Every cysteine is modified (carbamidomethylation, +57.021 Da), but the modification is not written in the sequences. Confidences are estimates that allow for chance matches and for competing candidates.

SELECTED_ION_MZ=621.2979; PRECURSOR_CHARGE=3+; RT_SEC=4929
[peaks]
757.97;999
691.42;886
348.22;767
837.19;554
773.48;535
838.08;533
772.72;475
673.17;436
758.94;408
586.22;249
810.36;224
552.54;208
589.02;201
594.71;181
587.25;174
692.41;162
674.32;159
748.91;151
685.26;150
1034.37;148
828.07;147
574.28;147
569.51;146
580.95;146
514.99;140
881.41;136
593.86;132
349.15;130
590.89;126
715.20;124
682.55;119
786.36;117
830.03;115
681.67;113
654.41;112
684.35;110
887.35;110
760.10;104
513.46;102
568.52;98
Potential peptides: {"TSEYFSLSHHPLDYR(+10)": "very strong, 99%"}
Chemical formula: C78[13C]6H118N18[15N]4O26; Theoretical neutral mass: 1860.8670 Da; Bond coverage: 8 of 14; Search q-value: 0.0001; Protein's organism: Homo sapiens; Measured neutral mass: 1860.872 Da
Peak labels:
m/z 348.22: y2
m/z 574.28: y9^2
m/z 586.22: b10-H2O^2
m/z 673.17: y5
m/z 674.32: y5 isotope
m/z 691.42: y11^2
m/z 715.20: b6
m/z 748.91: b13-H2O^2
m/z 757.97: b13^2
m/z 772.72: y12^2
m/z 810.36: y6
m/z 837.19: y13^2
m/z 1034.37: y8

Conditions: The sample originates from Homo sapiens. Recorded for this sample: strain: RPE-1; material: cell lysate; extract: GFP nanotrap immunoprecipitation; silac channels: GFP (light), GFP-SNX3 (medium), GFP-SNX12 (heavy). Proteolysis: trypsin. Peptides were fragmented with CID and the spectra were recorded on LTQ Orbitrap Velos. The fragment scans are low resolution (about ±0.5 m/z).